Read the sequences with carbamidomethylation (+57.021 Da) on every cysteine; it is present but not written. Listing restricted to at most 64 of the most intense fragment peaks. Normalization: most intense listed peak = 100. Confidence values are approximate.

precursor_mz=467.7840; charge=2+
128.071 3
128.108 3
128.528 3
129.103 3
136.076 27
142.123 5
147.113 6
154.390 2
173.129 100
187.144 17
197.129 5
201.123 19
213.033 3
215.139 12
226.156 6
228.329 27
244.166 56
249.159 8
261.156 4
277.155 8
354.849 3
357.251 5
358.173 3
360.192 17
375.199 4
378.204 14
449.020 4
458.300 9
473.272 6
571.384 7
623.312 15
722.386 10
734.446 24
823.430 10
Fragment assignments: 147.113: y1; 244.166: y2; 357.251: y3; 458.300: y4; 571.384: y5; 734.446: y6; 201.123: b2; 129.103: y1-H2O; 226.156: y2-H2O; 173.129: a2; 249.159: int. LY-CO; 277.155: int. LY; 360.192: int. YLT-H2O; 378.204: int. YLT; 136.076: Y immonium
Peptide candidates:
1. SLYLTIPK (99%)
Modified residues: none
Molecular formula: C45H75N9O12
Monoisotopic mass: 933.5535 Da
Matched intensity: 69%
Backbone bonds with an ion: 6 of 7
Precursor neutral mass: 933.553 Da
Likely also present: ITVTFNNK/2 at m/z 468.76, with 215.139: b2; 261.156: y2; 375.199: y3; 623.312: y5; 722.386: y6; 823.430: y7

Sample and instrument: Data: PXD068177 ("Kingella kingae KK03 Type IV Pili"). This one is from Kingella kingae PYKK081. Experimental condition: strain: KK03; genotype: wild type; material: purified type IV pili; medium: chocolate agar. The protein sample was treated with trypsin for digestion. Source instrument: Orbitrap Exploris 480.